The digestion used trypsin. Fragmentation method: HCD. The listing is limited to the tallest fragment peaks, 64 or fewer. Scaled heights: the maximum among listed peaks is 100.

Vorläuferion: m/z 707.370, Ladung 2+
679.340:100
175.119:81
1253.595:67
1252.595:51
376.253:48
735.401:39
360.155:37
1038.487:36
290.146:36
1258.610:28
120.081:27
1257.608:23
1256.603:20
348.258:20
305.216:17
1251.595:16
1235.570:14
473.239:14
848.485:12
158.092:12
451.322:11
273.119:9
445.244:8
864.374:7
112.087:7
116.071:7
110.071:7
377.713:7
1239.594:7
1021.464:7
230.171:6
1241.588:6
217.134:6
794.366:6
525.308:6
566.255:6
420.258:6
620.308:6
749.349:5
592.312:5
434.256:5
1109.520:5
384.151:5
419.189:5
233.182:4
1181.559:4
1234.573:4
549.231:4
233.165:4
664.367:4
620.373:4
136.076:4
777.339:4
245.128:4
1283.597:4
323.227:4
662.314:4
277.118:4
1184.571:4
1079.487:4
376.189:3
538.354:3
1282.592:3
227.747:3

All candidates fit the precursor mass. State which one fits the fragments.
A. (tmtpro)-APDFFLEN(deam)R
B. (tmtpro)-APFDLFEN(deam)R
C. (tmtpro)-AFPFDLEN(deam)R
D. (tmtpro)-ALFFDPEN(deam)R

(B)
How many b and y ions match? 7 for A, 11 for B, 7 for C and 5 for D.

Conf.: almost certain
Assignments: 112.087: imm R-NH3, 120.081: imm F, 158.092: y1-NH3, 175.119: y1, 217.134: internal PF-CO, 245.128: internal PF, 273.119: y2-NH3, 277.118: internal FE, 290.146: y2, 305.216: whole tag, 348.258: a1, 360.155: internal PFD, 376.189: internal FDL, 376.253: b1, 419.189: y3, 473.239: internal PFDL, 549.231: y4-NH3, 566.255: y4, 620.308: internal PFDLF, 620.373: b3, 662.314: y5-NH3, 679.340: y5, 735.401: b4, 749.349: internal PFDLFE, 777.339: y6-NH3, 794.366: y6, 848.485: b5, 1021.464: y8-NH3, 1038.487: y8